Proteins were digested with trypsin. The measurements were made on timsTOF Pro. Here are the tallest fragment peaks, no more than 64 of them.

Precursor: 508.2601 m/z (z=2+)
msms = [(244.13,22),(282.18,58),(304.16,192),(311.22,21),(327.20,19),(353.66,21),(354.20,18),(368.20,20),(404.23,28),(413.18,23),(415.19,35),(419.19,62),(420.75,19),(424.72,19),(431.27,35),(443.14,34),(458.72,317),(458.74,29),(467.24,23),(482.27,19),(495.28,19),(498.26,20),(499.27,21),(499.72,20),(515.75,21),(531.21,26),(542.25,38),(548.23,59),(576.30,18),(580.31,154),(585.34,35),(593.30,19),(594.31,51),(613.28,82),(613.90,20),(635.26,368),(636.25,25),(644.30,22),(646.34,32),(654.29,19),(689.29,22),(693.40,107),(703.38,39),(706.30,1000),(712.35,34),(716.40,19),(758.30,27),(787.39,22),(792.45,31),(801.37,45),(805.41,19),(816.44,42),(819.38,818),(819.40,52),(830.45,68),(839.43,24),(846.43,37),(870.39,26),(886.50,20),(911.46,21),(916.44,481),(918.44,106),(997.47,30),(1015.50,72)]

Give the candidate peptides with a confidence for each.
1. VPIASEDER (99%)

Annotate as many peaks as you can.
y6 706.30, y7 819.38, y8 916.44, y5 635.26, y8++ 458.72, y2 304.16, internal PIASED 613.28, precursor 1015.50, y3 419.19, y4 548.23, internal PIA 282.18, y7-H2O 801.37, b7 712.35, y4-NH3 531.21, y6++ 353.66, internal PIASE 498.26